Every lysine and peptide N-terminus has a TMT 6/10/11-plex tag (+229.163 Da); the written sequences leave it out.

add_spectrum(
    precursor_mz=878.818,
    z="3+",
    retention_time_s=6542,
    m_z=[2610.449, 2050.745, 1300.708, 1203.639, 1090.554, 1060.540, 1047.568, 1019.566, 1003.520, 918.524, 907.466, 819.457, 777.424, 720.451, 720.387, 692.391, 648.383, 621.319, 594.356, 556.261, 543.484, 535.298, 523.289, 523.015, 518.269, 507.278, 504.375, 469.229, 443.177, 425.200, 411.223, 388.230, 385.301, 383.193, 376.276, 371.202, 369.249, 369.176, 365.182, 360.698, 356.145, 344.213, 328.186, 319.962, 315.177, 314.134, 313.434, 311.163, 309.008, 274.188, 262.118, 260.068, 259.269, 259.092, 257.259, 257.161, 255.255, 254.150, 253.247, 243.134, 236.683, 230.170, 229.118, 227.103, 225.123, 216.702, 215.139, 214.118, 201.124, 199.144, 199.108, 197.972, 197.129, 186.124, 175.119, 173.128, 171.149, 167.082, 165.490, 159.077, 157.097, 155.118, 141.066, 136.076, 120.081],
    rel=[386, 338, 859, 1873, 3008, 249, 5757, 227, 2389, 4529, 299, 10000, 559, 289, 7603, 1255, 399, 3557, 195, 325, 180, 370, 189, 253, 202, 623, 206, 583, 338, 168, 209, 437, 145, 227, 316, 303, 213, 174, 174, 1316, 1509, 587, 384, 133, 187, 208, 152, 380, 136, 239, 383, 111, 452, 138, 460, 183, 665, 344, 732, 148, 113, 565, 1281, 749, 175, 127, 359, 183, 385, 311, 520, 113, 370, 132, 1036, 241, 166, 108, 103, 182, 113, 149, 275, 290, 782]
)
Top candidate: NYNVVVEIASILSPEELFNVR
How sure: 0.99
Modified residues: only the fixed ones; Elemental formula: C117[13C]4H193N28[15N]O36; Share of listed intensity explained: 84%; Backbone bonds with an ion: 16 of 20
Assigned peaks:
- 120.08: imm. F
- 136.08: imm. Y
- 141.07: internal-AS-H2O
- 159.08: internal-AS
- 171.15: internal-VV-CO
- 173.13: internal-SI-CO
- 175.12: y1
- 186.12: internal-NV-CO
- 199.11: internal-PE-CO
- 199.14: internal-VV
- 201.12: internal-SI
- 214.12: internal-NV
- 215.14: internal-EI-CO
- 225.12: internal-EI-H2O
- 227.10: internal-PE
- 229.12: internal-VE
- 230.17: whole tag
- 243.13: internal-EI
- 257.16: y2-NH3
- 259.09: internal-EE
- 262.12: internal-FN
- 274.19: y2
- 314.13: internal-SPE
- 328.19: internal-VVE
- 344.21: b1
- 356.15: internal-PEE
- 371.20: y3-NH3
- 388.23: y3
- 443.18: internal-SPEE
- 469.23: internal-PEEL
- 507.28: b2
- 518.27: y4-NH3
- 535.30: y4
- 621.32: b3
- 648.38: y5
- 692.39: a4
- 720.39: b4
- 777.42: y6
- 819.46: b5
- 918.52: b6
- 1003.52: y8
- 1019.57: a7
- 1047.57: b7
- 1090.55: y9
- 1203.64: y10
- 1300.71: b10-H2O

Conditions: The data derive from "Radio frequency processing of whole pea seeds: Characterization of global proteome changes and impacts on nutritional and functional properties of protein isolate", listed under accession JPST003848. The sample comes from Lathyrus oleraceus subsp. oleraceus. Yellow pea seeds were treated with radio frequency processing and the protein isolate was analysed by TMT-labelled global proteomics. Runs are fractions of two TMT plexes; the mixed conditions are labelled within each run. The sample: material: seed protein isolate. Protease for the digest: trypsin. Data were collected on Q Exactive.